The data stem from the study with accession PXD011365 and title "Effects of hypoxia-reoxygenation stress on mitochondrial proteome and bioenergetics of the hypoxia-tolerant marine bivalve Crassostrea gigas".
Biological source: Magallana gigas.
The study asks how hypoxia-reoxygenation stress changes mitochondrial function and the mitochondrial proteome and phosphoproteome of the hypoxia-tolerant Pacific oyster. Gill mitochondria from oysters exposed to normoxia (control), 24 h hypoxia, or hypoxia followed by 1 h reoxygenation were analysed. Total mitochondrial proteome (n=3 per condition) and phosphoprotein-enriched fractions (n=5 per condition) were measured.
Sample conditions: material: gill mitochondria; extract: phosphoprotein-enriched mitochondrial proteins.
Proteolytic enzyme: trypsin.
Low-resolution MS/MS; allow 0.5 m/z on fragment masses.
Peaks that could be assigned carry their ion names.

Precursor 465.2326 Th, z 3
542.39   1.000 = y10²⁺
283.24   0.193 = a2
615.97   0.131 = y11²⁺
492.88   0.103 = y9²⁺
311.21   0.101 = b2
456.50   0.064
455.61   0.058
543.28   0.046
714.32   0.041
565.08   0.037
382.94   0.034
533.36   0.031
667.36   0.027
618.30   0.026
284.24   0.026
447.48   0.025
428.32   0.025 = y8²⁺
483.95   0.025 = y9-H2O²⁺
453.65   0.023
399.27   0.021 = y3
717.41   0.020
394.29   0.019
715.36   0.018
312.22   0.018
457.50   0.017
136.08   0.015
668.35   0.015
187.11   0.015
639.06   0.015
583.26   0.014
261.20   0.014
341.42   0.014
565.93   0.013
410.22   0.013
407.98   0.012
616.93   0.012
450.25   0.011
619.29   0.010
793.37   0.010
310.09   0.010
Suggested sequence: YFVENASLASHR
Confidence in the match: high
Not ruled out: none
Mods: none; Error: -1.9 ppm; Explained intensity: 69%; Bonds covered: 5 of 11; Measured neutral mass: 1392.676 Da; Order taken from the database: N5-A9, S10-R12